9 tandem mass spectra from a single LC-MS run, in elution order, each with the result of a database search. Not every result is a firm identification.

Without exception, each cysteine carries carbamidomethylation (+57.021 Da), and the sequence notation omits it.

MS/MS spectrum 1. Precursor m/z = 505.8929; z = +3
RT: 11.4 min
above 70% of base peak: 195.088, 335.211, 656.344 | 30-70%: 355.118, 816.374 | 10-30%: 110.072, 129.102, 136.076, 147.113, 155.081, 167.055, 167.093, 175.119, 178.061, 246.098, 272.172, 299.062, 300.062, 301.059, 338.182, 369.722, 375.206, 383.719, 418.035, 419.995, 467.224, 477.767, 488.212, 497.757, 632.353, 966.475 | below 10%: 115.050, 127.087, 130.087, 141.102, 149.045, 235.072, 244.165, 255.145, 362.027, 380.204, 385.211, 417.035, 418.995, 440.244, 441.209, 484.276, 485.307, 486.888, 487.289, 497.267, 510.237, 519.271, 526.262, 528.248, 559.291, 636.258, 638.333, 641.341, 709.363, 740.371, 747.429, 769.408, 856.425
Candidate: SGTHNM[Oxidation]YK[GG]EYR
Match confidence: highly likely, 90%
Not ruled out: none
Peak identities: 110.072 immonium H | 136.076 immonium Y | 175.119 y_1 | 338.182 y_2 | 467.224 y_3 | 510.237 y_6²⁺ | 709.363 y_4

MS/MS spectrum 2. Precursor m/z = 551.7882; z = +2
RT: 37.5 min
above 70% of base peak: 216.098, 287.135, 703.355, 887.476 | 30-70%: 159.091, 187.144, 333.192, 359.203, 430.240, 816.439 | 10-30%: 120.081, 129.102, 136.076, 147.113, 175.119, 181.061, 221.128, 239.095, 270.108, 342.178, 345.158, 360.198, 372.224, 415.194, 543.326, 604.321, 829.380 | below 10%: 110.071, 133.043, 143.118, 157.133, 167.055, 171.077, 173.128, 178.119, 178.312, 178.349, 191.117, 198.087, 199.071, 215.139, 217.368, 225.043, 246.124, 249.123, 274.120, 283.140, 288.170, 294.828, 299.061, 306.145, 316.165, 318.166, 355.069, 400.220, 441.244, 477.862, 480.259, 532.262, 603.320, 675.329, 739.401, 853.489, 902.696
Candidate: SQAICLAPSR
Match confidence: almost certain, 99%
Not ruled out: none
Peak identities: 133.043 immonium C(cam) | 175.119 y_1 | 198.087 b_2-H2O | 199.071 b_2-NH3 | 216.098 b_2 | 270.108 b_3-NH3 | 274.120 int IC | 287.135 b_3 | 342.178 y_3-NH3 | 345.158 int AIC | 359.203 y_3 | 372.224 a_4 | 400.220 b_4 | 430.240 y_4 | 543.326 y_5 | 703.355 y_6 | 816.439 y_7 | 887.476 y_8

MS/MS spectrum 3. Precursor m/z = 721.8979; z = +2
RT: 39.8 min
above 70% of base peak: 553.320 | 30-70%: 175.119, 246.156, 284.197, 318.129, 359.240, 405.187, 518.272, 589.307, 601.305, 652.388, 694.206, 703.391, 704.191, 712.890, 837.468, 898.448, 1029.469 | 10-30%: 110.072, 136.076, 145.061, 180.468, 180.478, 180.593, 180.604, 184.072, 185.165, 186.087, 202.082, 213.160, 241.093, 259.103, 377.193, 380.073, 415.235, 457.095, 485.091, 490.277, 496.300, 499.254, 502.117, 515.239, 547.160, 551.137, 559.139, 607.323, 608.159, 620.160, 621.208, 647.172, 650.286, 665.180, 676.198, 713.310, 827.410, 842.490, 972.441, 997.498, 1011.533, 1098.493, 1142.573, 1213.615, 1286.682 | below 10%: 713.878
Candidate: VLAMIASRPGQSGR
Match confidence: highly likely, 90%
Not ruled out: none
Peak identities: 175.119 y_1 | 185.165 a_2 | 213.160 b_2 | 284.197 b_3 | 415.235 b_4 | 490.277 b_10-NH3²⁺ | 601.305 y_6 | 712.890 parent-H2O²⁺ | 827.410 y_8-NH3 | 842.490 b_8 | 898.448 y_9-NH3 | 1011.533 y_10-NH3 | 1142.573 y_11-NH3 | 1213.615 y_12-NH3

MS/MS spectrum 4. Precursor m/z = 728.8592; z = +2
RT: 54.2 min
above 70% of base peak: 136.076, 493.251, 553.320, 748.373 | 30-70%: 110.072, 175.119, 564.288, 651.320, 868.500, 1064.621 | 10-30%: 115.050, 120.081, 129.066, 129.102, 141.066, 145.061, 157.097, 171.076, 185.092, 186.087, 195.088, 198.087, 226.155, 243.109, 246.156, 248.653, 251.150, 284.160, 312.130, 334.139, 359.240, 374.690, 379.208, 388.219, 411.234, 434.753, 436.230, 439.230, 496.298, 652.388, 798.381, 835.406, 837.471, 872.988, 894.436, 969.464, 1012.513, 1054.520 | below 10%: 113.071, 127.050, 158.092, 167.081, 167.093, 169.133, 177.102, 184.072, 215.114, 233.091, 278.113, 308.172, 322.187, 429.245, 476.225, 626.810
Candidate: AGTGSATLSMAYAGAK
Match confidence: about even, 45%
Not ruled out: none
Peak identities: 129.066 b_2 | 129.102 y_1-H2O | 136.076 immonium Y | 798.381 y_8 | 894.436 y_9-NH3 | 1012.513 y_10

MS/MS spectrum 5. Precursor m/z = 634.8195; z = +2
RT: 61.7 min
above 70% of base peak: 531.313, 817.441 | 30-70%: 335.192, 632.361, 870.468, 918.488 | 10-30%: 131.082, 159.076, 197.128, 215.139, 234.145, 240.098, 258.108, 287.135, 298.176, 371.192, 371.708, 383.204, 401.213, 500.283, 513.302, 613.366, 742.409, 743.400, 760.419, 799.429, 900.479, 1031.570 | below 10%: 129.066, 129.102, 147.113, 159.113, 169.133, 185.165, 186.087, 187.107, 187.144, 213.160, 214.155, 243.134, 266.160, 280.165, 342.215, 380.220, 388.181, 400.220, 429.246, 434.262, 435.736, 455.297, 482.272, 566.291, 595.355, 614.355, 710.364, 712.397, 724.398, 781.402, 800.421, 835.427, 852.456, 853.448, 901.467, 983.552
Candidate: SVATEAGMYAIR
Match confidence: about even, 50%
Not ruled out: none
Peak identities: 159.113 a_2 | 187.107 b_2 | 342.215 y_3-NH3 | 710.364 y_6 | 781.402 y_7

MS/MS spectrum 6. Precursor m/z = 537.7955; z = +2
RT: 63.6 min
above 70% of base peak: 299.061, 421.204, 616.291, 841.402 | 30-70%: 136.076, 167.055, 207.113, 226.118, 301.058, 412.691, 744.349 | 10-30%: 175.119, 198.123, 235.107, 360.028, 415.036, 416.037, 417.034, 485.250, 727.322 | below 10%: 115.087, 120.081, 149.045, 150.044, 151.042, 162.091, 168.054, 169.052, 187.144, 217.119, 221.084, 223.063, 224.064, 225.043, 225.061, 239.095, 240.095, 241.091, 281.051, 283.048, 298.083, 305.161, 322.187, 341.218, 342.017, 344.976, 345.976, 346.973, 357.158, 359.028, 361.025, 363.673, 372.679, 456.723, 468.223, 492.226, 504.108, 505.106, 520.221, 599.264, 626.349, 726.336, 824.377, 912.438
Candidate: none found
Several fragments fit a peptide of similar m/z: YAPQMYFR [z=2] - 175.119 y_1 | 235.107 b_2 | 322.187 y_2 | 485.250 y_3 | 616.291 y_4 | 744.349 y_5 | 841.402 y_6 | 912.438 y_7

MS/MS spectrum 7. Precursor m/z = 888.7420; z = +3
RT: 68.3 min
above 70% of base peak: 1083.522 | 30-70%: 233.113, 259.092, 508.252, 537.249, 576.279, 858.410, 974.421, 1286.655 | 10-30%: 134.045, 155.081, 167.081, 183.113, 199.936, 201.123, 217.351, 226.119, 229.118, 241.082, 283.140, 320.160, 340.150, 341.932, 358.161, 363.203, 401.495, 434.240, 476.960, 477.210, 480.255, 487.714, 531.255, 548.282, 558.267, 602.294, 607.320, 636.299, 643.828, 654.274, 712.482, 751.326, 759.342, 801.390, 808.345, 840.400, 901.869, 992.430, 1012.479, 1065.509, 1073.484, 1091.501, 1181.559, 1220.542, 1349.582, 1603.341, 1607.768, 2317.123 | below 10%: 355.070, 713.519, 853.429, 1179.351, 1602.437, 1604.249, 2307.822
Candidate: VYGAGGAPGGAPGAPPPAASDDGPSVEEVD
Match confidence: about even, 60%
Not ruled out: none
Peak identities: 134.045 y_1 | 226.119 int GAP | 233.113 y_2 | 283.140 int GGAP | 320.160 b_3 | 340.150 int VEE-H2O | 358.161 int VEE | 363.203 int APPP | 434.240 int PPPAA | 548.282 a_7 | 558.267 b_7-H2O | 576.279 b_7 | 840.400 b_11-H2O | 858.410 b_11 | 1012.479 b_13 | 1065.509 b_14-H2O | 1083.522 b_14

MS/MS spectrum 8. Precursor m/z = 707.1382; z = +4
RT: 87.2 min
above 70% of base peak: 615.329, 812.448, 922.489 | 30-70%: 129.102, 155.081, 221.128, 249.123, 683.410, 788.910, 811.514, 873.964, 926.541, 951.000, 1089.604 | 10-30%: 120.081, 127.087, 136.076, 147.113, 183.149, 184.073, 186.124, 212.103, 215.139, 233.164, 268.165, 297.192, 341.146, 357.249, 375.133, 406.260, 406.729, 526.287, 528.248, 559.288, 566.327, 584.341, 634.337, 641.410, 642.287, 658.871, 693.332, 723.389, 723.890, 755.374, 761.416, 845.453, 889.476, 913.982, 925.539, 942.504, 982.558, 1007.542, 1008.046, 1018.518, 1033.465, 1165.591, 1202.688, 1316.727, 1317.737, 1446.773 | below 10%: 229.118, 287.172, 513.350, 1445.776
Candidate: TGKPLSVELGPGLMENIYDGIQRPLK
Match confidence: almost certain, 99%
Not ruled out: none
Peak identities: 127.087 int GP-CO | 129.102 y_1-H2O | 136.076 immonium Y | 147.113 y_1 | 155.081 int GP | 186.124 int GK | 212.103 int GPG | 229.118 int VE | 268.165 int LGP | 287.172 b_3 | 357.249 y_3 | 375.133 int MEN | 406.260 y_7²⁺ | 406.729 b_8²⁺ | 513.350 y_4 | 526.287 int PLSVE | 528.248 int PGLME | 566.327 b_6-H2O | 584.341 b_6 | 615.329 y_16³⁺ | 634.337 y_17³⁺ | 641.410 y_5 | 642.287 int PGLMEN | 658.871 y_11²⁺ | 683.410 b_7 | 723.389 y_12²⁺ | 723.890 y_12²⁺ isotope | 788.910 y_13²⁺ | 811.514 y_7 | 812.448 b_8 | 845.453 y_14²⁺ | 873.964 y_15²⁺ | 913.982 y_16-NH3²⁺ | 922.489 y_16²⁺ | 925.539 b_9 | 926.541 y_8 | 951.000 y_17²⁺ | 982.558 b_10 | 1007.542 y_18²⁺ | 1008.046 y_18²⁺ isotope | 1089.604 y_9 | 1202.688 y_10 | 1316.727 y_11 | 1317.737 y_11 isotope | 1445.776 y_12 | 1446.773 y_12 isotope

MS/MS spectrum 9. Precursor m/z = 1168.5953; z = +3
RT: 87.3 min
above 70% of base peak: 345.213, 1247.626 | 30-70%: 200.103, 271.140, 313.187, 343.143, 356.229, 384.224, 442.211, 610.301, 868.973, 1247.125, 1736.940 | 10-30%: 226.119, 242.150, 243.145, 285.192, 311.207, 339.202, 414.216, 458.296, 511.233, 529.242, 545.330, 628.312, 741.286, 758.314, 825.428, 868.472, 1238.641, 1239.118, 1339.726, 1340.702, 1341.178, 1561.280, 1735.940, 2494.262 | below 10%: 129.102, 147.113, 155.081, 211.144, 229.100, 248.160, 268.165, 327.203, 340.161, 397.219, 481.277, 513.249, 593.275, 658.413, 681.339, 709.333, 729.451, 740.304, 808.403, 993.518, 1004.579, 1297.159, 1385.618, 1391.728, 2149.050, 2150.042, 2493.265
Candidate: AGALAPMNVSVPAGNTGMEPGK[GG]TSFFQALSIPTK
Match confidence: highly likely, 90%
Not ruled out: none
Peak identities: 129.102 y_1-H2O | 147.113 y_1 | 200.103 b_3 | 226.119 int PAG | 242.150 int GAL | 248.160 y_2 | 268.165 int VPA | 285.192 a_4 | 313.187 b_4 | 327.203 y_3-H2O | 340.161 int PAGN | 343.143 int PMN | 345.213 y_3 | 356.229 a_5 | 384.224 b_5 | 397.219 int PGK[GG] | 442.211 int PMNV | 458.296 y_4 | 481.277 b_6 | 529.242 int PMNVS | 545.330 y_5 | 628.312 int PMNVSV | 658.413 y_6 | 709.333 b_8-NH3 | 729.451 y_7 | 808.403 b_9-NH3 | 825.428 b_9 | 868.472 y_15²⁺ | 868.973 y_15²⁺ isotope | 993.518 b_11-H2O | 1004.579 y_9 | 1247.125 y_23²⁺ | 1247.626 y_23²⁺ isotope | 1339.726 y_12 | 1735.940 y_15 | 1736.940 y_15 isotope

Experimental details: Material from Phaffia rhodozyma was analysed. Sample details: strain: CBS 6938; material: cells; time: 12 h culture; extract: K-ε-GG ubiquitin remnant peptide enrichment. Proteolysis was carried out with trypsin. Run on Q Exactive HF-X, fragmented with HCD.